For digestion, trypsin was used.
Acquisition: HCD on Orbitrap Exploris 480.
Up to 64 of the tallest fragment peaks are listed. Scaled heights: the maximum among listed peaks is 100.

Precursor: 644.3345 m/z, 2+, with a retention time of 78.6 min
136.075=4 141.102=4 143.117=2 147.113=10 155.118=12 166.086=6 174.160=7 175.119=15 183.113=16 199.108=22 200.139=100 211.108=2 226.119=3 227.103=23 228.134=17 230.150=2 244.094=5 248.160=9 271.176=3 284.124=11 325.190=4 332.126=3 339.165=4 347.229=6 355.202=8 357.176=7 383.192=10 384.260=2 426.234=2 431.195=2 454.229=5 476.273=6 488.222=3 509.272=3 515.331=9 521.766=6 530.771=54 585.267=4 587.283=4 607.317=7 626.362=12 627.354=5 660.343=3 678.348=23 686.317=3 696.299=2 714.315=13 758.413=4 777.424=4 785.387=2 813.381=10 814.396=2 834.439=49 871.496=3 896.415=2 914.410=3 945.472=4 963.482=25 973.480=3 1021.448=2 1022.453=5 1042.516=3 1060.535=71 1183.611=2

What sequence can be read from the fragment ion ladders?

The precursor m/z of 644.3345 at charge 2+ translates to a neutral mass of 1286.654 Da.

The y series is read from the C-terminus and starts from water plus a proton (19.018):
y1 147.113: +128.095 = K
y2 248.160: +101.047 = T
y3 347.229: +99.069 = V
y4 476.273: +129.044 = E
y5 607.317: +131.044 = M
y6 678.348: +71.031 = A
y7 777.424: +99.076 = V
y8 834.439: +57.015 = G
y9 963.482: +129.043 = E
y10 1060.535: +97.053 = P
From the final y ion to the full peptide (MH+): 227.13 = a gap (could be A + R, or L/I + N, or Q + V, in either order)

With a proton (1.007) as the starting point, the b ladder from the N-terminus reads:
b2 228.134: +227.127 = a gap (could be A + R, or L/I + N, or Q + V, in either order)
b3 325.190: +97.056 = P
b4 454.229: +129.039 = E

Result: [227.127]PEGVAMEVTK, incomplete where a mass is shown.

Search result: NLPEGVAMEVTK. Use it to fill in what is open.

NL weighs 227.127, for the gap of 227.127.
Total: 1286.654 Da calculated, 1286.654 Da from the precursor.

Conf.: high
Peak labels: 147.113 -> y1, 199.108 -> PE-CO internal, 200.139 -> a2, 211.108 -> b2-NH3, 227.103 -> PE internal, 228.134 -> b2, 230.150 -> y2-H2O, 248.160 -> y2, 284.124 -> PEG internal, 325.190 -> b3, 332.126 -> AME internal, 347.229 -> y3, 357.176 -> EGVA internal, 383.192 -> PEGV internal, 426.234 -> a4, 431.195 -> VAME internal, 454.229 -> b4, 476.273 -> y4, 521.766 -> y10-H2O 2+, 530.771 -> y10 2+, 585.267 -> PEGVAM internal, 607.317 -> y5, 660.343 -> y6-H2O, 678.348 -> y6, 777.424 -> y7, 834.439 -> y8, 945.472 -> y9-H2O, 963.482 -> y9, 1042.516 -> y10-H2O, 1060.535 -> y10